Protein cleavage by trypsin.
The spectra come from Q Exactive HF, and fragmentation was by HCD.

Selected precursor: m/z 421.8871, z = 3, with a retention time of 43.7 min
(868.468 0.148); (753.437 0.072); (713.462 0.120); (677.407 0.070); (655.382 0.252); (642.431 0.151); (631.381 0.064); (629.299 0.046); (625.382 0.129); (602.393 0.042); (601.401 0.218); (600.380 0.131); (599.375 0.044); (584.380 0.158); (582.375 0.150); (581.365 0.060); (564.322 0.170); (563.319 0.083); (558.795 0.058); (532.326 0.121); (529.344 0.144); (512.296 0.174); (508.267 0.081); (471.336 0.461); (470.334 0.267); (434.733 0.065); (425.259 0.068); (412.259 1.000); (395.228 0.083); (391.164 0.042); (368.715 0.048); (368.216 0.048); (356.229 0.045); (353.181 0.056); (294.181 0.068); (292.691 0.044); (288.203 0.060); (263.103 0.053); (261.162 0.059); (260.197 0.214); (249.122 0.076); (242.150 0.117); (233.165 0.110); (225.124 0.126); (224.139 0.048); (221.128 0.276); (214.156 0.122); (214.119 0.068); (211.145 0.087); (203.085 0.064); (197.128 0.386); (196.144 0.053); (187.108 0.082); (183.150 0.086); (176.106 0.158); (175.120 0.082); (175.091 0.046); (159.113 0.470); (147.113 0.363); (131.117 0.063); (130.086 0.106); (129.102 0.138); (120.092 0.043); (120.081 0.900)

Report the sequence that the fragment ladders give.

From precursor m/z 421.8871 and charge 3+, the neutral mass comes to 1262.639 Da.

From the C-terminus, the y series, with water plus one proton (19.018) as its origin:
y1 175.120: +156.102 = R
y2 288.203: +113.083 = L/I
y3 425.259: +137.056 = H
y4 512.296: +87.037 = S
y5 625.382: +113.086 = L/I
y6 753.437: +128.055 = Q
y7 868.468: +115.031 = D
Intact peptide (MH+) less the final y ion: 395.18 = a stretch of undetermined residues

Combined: [gap 395.18]DQLSHLR. These steps give only the mass of each gap. L stands for leucine or isoleucine, which have the same mass.

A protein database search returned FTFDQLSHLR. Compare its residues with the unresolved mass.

FTF weighs 395.185, for the gap of 395.18.
The peptide's calculated mass is 1262.641 Da.

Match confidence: 99%
Annotated peaks: y1 at 175.120, y2 at 288.203, y3 at 425.259, y4 at 512.296, y5 at 625.382, y6 at 753.437, y7 at 868.468, y7^2+ at 434.733, y8^2+ at 508.267, y9^2+ at 558.795, b2 at 249.122, y6-H2O^2+ at 368.216, y6-NH3^2+ at 368.715, a2 at 221.128, internal FDQ at 391.164, immonium F at 120.081